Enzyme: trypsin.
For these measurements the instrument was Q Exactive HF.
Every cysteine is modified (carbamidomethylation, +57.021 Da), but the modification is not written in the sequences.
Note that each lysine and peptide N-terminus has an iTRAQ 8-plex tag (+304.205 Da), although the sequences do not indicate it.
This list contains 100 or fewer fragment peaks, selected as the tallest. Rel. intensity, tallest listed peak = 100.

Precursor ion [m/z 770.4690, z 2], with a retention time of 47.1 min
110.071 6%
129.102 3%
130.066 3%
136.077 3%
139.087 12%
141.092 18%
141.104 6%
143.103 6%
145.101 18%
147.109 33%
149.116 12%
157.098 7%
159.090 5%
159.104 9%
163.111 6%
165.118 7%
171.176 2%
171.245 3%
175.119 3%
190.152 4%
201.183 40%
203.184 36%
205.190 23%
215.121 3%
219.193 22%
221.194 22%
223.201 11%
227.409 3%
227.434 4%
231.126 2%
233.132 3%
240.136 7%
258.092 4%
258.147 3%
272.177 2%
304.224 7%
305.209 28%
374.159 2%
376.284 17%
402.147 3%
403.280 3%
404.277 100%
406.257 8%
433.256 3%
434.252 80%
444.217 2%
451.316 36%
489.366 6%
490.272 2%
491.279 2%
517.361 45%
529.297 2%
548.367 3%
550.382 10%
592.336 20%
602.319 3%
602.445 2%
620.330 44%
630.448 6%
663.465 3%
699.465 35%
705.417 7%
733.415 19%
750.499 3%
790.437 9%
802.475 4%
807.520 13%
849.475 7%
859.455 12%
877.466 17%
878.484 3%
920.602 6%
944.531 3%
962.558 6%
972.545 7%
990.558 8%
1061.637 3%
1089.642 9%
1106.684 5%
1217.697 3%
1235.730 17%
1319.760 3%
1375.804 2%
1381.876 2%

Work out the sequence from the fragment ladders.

Precursor (2+) at m/z 770.4690: neutral mass 1538.923 Da.

y ladder, read from the C-terminal end, beginning with water plus a proton (19.018):
y1 451.316: +432.298 = K(+304.21)
y2 550.382: +99.066 = V
y3 663.465: +113.083 = L/I
y4 750.499: +87.034 = S
y5 807.520: +57.021 = G
y6 920.602: +113.082 = L/I
y7 1106.684: +186.082 = W
Remainder from the last y ion to MH+: 433.25 = E with the terminal +304.21

Beginning at a proton (1.007), read the b ions from the N-terminus:
b1 434.252: +433.245 = E with the terminal +304.21
b2 620.330: +186.078 = W
b3 733.415: +113.085 = L/I
b4 790.437: +57.022 = G
b5 877.466: +87.029 = S
b6 990.558: +113.092 = L/I
From the last b ion to the whole peptide (MH+ - H2O): 531.36 = perhaps K(+304.21) + V (order unknown)

The peptide comes out as EWIGSLVK, calculated mass 1538.928 Da. Telling L from I takes more than these masses.

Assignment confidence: very strong, 99%
Annotated peaks: b1 (434.252); b2 (620.330); y1 (451.316); cleaved tag (305.209); a2 (592.336); b3 (733.415); b5 (877.466); y5 (807.520); b5-H2O (859.455); y2 (550.382); y7-NH3 (1089.642); b4 (790.437); a1 (406.257); b6 (990.558); a5 (849.475); b6-H2O (972.545); a3 (705.417); a6 (962.558); y6 (920.602); y7 (1106.684); immonium W (159.090); y3 (663.465); y4 (750.499); b2-H2O (602.319)